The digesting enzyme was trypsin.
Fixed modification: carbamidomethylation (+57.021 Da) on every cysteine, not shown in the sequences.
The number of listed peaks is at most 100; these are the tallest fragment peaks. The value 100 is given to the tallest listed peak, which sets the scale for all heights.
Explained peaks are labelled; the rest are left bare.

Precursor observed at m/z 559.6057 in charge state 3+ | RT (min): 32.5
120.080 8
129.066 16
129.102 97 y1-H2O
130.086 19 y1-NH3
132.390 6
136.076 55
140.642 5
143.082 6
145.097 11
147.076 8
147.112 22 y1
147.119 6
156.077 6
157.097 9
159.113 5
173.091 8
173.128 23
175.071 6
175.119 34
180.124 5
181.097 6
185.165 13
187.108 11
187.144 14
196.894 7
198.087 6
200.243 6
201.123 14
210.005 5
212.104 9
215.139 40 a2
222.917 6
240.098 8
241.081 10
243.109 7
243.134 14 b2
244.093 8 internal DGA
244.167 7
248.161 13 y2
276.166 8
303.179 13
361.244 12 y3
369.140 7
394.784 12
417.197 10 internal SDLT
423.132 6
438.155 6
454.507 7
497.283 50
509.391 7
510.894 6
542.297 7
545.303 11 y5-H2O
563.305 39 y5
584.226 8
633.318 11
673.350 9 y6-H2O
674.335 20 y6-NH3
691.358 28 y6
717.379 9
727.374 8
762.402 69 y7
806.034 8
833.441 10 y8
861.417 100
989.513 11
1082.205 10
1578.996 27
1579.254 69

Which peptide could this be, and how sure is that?
  LEEQDGATAAQSDLTK (99%)